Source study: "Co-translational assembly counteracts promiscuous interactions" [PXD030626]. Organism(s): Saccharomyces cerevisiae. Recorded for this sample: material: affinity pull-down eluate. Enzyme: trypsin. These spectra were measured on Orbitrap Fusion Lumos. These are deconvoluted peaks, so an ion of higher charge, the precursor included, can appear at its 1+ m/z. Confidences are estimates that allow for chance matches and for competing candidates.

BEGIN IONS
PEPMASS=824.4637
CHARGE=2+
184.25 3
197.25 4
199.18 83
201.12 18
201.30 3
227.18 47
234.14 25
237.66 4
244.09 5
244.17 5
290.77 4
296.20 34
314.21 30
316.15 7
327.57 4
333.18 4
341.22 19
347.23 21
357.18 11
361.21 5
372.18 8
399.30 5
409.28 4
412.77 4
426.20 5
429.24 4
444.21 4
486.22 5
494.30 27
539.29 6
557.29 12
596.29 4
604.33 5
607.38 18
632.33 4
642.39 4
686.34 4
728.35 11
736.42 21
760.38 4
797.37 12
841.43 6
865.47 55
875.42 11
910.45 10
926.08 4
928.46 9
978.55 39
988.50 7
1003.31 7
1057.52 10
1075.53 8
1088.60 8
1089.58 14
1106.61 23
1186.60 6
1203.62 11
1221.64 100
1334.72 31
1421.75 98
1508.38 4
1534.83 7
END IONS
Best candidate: ILSIDQLEELFLSK (prob. 0.99)
Modified residues: none | Formula: C76H126N16O24 | Calculated mass: 1646.9131 Da | Precursor error: -0.1 ppm | Bonds covered: 12 of 13 | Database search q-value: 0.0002 | Source protein: Large subunit GTPase 1 (LSG1, P53145) | Taxon: Saccharomyces cerevisiae | Precursor neutral mass: 1646.913 Da
Fragment matches: a2 at 199.18, int LS at 201.12, b2 at 227.18, y2 at 234.14, int DQ at 244.09, b3-18 at 296.20, b3 at 314.21, int SID at 316.15, y3 at 347.23, int IDQ at 357.18, int LEE at 372.18, b4-18 at 409.28, int LSID at 429.24, int SIDQ at 444.21, int DQLE at 486.22, y4 at 494.30, y5 at 607.38, y6 at 736.42, y7 at 865.47, y8 at 978.55, y9-18 at 1088.60, y9-17 at 1089.58, y9 at 1106.61, y10-18 at 1203.62, y10 at 1221.64, y11 at 1334.72, y12 at 1421.75, y13 at 1534.83